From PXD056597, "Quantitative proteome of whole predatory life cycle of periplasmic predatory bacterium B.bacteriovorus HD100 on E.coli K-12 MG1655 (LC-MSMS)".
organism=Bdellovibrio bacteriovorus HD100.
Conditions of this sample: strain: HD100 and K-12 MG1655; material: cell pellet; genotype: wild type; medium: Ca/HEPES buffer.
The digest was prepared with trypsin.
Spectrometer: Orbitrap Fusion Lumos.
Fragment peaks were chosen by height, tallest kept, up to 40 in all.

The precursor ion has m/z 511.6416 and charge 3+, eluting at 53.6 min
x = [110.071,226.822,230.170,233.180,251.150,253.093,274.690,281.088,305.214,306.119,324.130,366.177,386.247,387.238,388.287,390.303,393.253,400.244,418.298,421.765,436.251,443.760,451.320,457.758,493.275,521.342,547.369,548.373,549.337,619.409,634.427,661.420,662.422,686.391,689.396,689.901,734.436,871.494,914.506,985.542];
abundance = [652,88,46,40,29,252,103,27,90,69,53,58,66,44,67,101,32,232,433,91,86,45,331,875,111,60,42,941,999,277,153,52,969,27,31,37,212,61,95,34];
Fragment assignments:
451.320 y1 +K(+304.21)
548.373 y2 +P
274.690 y2^2
619.409 y3 +A
734.436 y4 +D
871.494 y5 +H
436.251 y5^2
418.298 b1 +(+304.21)-I
549.337 b2 +M
662.422 b3 +I
400.244 b4^2 +H
914.506 b5 +D
457.758 b5^2
985.542 b6 +A
493.275 b6^2
390.303 a1
521.342 a2
634.427 a3
251.150 int(IH)
253.093 int(HD)
324.130 int(HDA)
366.177 int(IHD)
110.071 H immonium
305.214 tag ion
Suggested sequence: (+304.21)-IMIHDAPK(+304.21) (high)
Mods: a TMTpro tag on the N-terminus and a TMTpro tag on K8
Elemental formula: C57[13C]14H119N13[15N]4O17S
Share of listed intensity explained: 90%
Bond coverage: 7 of 7
Protein match: Uncharacterized protein (Bd2696, Q6MJS3)
Position in protein: 72-79